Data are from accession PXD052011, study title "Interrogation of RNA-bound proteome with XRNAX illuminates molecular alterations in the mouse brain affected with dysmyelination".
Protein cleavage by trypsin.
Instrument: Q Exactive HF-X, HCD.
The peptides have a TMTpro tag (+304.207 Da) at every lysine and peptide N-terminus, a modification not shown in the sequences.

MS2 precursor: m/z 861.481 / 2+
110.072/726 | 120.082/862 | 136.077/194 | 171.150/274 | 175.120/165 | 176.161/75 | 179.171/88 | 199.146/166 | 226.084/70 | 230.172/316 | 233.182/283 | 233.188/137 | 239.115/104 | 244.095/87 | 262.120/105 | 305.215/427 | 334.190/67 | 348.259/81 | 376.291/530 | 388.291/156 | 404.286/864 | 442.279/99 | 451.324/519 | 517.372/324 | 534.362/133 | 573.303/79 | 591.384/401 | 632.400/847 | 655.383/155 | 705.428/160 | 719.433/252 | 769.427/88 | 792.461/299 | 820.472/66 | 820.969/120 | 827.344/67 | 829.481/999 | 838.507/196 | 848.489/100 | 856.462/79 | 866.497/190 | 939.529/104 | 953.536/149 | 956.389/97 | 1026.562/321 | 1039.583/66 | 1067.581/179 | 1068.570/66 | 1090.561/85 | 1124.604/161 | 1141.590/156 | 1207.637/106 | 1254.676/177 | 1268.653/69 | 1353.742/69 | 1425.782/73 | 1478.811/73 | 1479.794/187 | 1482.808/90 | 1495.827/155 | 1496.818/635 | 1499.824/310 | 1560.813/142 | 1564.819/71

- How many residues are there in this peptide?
  Its length is 10 residues.

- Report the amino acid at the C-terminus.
  K, that is, lysine.

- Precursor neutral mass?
  Neutral mass: 1720.947 Da; formula: (m/z − 1.00728) × 2.

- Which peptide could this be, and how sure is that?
  VLDSFSNGM[Oxidation]K [0.99]

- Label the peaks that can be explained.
  imm. F at 120.082, intact tag at 305.215, a1 at 376.291, b1 at 404.286, y1 at 451.324, b2 at 517.372, y2-CH4SO at 534.362, y3-CH4SO at 591.384, b3 at 632.400, y3 at 655.383, y4-CH4SO at 705.428, b4 at 719.433, y4 at 769.427, y5-CH4SO at 792.461, precursor-CH4SO 2+ at 829.481, a5 at 838.507, b5-H2O at 848.489, y5 at 856.462, b5 at 866.497, y6-CH4SO at 939.529, b6 at 953.536, y7-CH4SO at 1026.562, a7 at 1039.583, b7 at 1067.581, y7 at 1090.561, b8 at 1124.604, y8-CH4SO at 1141.590, b9-CH4SO at 1207.637, y9-CH4SO at 1254.676

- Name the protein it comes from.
  Hemoglobin subunit beta (HBB, P02070, Bos taurus), residues 66 to 75.

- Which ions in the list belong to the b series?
  b1, b2, b3, b4, b5, b6, b7 and b8.